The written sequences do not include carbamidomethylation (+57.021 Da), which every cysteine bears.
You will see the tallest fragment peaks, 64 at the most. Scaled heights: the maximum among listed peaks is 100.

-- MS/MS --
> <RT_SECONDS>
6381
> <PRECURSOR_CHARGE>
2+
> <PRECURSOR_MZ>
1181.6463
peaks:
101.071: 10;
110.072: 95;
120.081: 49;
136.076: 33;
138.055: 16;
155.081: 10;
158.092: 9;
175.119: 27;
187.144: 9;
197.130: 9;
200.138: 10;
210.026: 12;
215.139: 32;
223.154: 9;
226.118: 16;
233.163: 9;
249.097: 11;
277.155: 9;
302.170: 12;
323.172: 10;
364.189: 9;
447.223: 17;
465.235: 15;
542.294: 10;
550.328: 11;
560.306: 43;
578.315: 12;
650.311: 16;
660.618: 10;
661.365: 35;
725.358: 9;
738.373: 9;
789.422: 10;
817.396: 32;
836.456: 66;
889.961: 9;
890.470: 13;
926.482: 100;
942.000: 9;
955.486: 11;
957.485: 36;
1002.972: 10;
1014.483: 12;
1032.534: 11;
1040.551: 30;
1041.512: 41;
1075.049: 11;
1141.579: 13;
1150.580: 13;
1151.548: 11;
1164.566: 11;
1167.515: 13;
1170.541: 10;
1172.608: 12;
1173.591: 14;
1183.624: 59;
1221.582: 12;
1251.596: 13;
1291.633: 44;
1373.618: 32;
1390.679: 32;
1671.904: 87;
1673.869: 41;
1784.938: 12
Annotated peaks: 175.119 y1 | 661.365 y5 | 789.422 y6 | 926.482 y7 | 1041.512 y8 | 1291.633 y10 | 1671.904 y14 | 836.456 y14^2 | 215.139 b2 | 302.170 b3 | 465.235 b4 | 578.315 b5 | 158.092 y1-17 | 197.130 b2-18 | 447.223 b4-18 | 560.306 b5-18 | 187.144 a2 | 226.118 internal QP | 277.155 internal YL | 364.189 internal LSY | 101.071 Imm-Q | 110.072 Imm-H | 120.081 Imm-F | 136.076 Imm-Y
First choice: TLSYLLPAIVHIN(deam)HQPFLER, probability 99%
Modifications: deamidation on N13
Molecular formula: C111H172N28O29
Calculated monoisotopic mass: 2361.2845 Da
Share of listed intensity explained: 56%
Bonds covered: 11 of 19
Protein: Probable ATP-dependent RNA helicase DDX5 (DDX5, P17844)
Stretches of unproven order: T1-L2, P7-V10, H11-I12, P16-E19

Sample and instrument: The sample under study is from Homo sapiens. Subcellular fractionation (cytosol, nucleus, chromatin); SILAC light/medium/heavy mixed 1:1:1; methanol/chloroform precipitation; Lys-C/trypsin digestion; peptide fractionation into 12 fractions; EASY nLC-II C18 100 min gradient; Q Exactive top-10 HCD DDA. Conditions of this sample: material: cultured cells; method: SILAC triplex (light, medium, heavy), Q Exactive HCD DDA; mixed cell types: embryonic stem cells, embryonic stem cell-derived MSC, bone marrow-derived MSC; extract: chromatin-bound protein fraction; fraction: 7. Digestion protease: trypsin. Acquired with HCD fragmentation.